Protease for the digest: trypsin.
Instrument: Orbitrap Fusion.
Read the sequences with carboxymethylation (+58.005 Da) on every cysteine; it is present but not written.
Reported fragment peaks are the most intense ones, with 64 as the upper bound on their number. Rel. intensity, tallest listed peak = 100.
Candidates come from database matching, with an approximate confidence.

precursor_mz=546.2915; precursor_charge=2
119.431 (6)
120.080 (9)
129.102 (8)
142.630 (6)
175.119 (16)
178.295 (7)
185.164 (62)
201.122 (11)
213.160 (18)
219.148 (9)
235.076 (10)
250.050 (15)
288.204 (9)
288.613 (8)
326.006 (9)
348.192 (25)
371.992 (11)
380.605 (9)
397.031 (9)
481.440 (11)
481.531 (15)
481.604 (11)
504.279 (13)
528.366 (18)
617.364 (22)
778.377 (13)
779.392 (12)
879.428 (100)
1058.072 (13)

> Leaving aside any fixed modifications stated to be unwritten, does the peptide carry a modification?
The answer is no.

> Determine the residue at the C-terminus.
The residue is arginine (R).

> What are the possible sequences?
* LVTCLESLR 99%

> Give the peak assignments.
175.119 is y1; 185.164 is a2; 201.122 is int(VT); 213.160 is b2; 288.204 is y2; 504.279 is y4; 617.364 is y5; 778.377 is y6; 879.428 is y7

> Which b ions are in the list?
b2.

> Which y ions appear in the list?
y1, y2, y4, y5, y6 and y7.